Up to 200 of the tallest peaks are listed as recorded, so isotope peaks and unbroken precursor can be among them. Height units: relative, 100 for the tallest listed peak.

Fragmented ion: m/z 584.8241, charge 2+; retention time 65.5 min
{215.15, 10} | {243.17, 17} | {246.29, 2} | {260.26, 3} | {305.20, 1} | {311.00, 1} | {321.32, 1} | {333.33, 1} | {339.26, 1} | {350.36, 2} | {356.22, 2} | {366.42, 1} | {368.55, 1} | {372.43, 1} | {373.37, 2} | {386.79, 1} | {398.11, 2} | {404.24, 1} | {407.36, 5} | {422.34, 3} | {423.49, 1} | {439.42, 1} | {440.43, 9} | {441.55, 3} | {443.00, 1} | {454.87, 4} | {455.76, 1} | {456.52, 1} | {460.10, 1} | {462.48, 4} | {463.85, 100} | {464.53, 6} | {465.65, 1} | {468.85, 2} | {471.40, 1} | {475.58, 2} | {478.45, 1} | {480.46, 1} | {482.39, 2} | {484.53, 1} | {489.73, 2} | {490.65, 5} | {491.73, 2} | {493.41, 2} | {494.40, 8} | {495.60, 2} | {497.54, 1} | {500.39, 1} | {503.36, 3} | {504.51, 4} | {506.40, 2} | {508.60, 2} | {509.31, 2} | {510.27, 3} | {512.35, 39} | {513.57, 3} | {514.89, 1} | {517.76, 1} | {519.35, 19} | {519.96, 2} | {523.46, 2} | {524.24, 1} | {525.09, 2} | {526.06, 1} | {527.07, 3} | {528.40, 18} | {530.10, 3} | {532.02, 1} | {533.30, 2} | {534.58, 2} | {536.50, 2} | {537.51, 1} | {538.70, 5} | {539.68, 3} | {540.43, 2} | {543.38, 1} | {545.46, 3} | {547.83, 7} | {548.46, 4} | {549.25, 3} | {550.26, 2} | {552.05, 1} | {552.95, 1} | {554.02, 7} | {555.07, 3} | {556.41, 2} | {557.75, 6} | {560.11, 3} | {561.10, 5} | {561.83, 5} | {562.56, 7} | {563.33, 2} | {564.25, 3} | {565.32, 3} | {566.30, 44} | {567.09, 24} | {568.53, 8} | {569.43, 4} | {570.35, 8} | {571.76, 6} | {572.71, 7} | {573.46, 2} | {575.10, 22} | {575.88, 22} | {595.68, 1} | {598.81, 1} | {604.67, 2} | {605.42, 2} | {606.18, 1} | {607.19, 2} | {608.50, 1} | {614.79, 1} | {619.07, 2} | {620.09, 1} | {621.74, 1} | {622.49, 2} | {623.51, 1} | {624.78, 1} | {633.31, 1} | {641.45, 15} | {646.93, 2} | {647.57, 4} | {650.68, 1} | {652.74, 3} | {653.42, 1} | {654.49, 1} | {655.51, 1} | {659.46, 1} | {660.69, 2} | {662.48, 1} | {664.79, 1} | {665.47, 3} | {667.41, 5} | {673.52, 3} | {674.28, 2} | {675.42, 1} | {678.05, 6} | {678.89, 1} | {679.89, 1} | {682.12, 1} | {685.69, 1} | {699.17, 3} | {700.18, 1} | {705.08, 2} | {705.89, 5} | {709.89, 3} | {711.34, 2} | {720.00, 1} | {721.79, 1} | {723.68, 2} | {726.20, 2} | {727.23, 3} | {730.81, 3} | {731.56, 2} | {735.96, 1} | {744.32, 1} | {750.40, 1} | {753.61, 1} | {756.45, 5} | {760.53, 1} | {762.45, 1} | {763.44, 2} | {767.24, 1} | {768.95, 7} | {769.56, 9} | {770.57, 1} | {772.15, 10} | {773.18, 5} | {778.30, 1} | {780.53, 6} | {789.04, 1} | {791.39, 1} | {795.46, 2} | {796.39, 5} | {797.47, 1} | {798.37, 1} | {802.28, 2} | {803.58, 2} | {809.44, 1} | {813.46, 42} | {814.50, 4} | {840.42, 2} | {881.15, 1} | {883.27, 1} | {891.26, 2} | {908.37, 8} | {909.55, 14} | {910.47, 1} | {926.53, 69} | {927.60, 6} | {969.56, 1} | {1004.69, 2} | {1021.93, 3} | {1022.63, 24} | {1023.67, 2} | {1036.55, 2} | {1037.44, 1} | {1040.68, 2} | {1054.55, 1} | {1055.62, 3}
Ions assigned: 463.85 -> y8^2, 926.53 -> y8, 813.46 -> y7, 1022.63 -> b9, 519.35 -> y9-H2O^2, 528.40 -> b5 or y9^2, 243.17 -> b2, 641.45 -> y5, 909.55 -> b8, 215.15 -> a2, 927.60 -> y8 M+1, 796.39 -> b7, 756.45 -> y6, 504.51 -> y4, 814.50 -> y7 M+1, 260.26 -> y2, 1055.62 -> y9, 510.27 -> b5-H2O, 665.47 -> b6, 1023.67 -> b9 M+1, 797.47 -> b7 M+1, 910.47 -> b8 M+1
Candidates:
#1 IELGDHMIIK	99%
Elemental formula: C52H89N13O15S
Theoretical neutral mass: 1167.6322 Da
Bonds covered: 9 of 9
Taxon: Saccharomyces cerevisiae

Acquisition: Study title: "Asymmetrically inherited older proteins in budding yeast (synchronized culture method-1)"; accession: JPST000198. The analysed material came from Saccharomyces cerevisiae. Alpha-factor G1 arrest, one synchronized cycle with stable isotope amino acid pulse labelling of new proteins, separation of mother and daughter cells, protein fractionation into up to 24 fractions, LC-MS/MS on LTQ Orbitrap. Conditions of this sample: material: mother cells; treatment: alpha-factor synchronization; time: one cell cycle after G1 release; fraction: fraction 9. Peptides were produced with trypsin as the protease. Instrument of acquisition: LTQ Orbitrap. MS2 resolution: low (0.5 m/z tolerance).